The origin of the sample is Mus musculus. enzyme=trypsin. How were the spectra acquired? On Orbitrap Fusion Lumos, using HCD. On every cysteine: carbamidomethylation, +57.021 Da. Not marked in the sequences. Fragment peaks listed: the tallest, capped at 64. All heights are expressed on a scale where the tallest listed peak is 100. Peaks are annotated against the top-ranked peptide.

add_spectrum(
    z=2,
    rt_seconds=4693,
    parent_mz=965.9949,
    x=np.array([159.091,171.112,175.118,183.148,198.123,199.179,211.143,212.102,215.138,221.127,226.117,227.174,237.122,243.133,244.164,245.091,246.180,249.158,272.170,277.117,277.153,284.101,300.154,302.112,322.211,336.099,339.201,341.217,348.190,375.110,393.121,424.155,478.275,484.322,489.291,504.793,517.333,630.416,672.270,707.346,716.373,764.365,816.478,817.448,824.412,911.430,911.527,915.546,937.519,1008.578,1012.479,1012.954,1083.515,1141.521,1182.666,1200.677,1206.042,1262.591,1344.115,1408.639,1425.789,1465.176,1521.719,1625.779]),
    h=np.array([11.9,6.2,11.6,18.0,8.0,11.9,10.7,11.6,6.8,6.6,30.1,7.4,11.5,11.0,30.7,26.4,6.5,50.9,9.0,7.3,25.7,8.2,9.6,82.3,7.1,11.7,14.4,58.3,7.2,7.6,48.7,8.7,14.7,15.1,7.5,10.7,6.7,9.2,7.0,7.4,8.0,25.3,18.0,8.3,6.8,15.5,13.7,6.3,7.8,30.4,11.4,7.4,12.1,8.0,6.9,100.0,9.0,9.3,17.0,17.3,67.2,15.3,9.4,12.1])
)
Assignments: y5 517.333, y6 +L 630.416, y8 +GE 816.478, y9 +V 915.546, y12 +PST 1200.677, y14 +PQ 1425.789, b2 +(fo)-FC 336.099, b3 +G 393.121, y12-H2O 1182.666, b3-H2O 375.110, int. GEL 300.154, int. LPQ 339.201
Rank 1: (fo)-FCGLPQPSTVGELGTVLK (tentative, 40%)
Measured neutral mass: 1929.975 Da